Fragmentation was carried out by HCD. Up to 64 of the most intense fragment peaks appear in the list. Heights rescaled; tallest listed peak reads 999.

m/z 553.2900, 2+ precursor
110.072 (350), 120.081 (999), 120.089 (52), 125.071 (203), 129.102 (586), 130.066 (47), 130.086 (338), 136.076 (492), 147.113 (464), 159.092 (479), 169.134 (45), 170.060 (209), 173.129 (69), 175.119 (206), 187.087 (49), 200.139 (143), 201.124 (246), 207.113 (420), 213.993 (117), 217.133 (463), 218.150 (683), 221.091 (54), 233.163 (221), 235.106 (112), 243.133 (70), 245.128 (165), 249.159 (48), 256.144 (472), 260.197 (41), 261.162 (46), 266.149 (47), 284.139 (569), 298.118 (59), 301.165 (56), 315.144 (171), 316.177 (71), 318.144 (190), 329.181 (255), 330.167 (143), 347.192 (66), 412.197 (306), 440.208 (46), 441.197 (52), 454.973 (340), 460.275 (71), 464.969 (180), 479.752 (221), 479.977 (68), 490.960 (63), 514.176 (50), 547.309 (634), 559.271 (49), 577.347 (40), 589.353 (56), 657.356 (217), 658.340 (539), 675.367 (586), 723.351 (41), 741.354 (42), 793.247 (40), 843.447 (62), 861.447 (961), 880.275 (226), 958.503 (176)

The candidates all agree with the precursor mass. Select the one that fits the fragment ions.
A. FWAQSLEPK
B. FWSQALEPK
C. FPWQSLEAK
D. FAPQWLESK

C
Series b and y, matched ions: 3 for A, 3 for B, 11 for C and 3 for D.

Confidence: very high, 99%
Fragment matches: y1 at 147.11; y2 at 218.15; y3 at 347.19; y4 at 460.28; y5 at 547.31; y6 at 675.37; y7 at 861.45; y8 at 958.50; y8^2+ at 479.75; b2 at 245.13; b4 at 559.27; y1-18 at 129.10; y1-17 at 130.09; y2-18 at 200.14; y2-17 at 201.12; y3-18 at 329.18; y3-17 at 330.17; y6-18 at 657.36; y6-17 at 658.34; y7-18 at 843.45; a2 at 217.13; internal-LE at 243.13; internal-PW-28 at 256.14; internal-PW at 284.14; internal-WQ at 315.14; internal-PWQ at 412.20; internal-PWQSLE at 741.35; immonium F at 120.08; immonium W at 159.09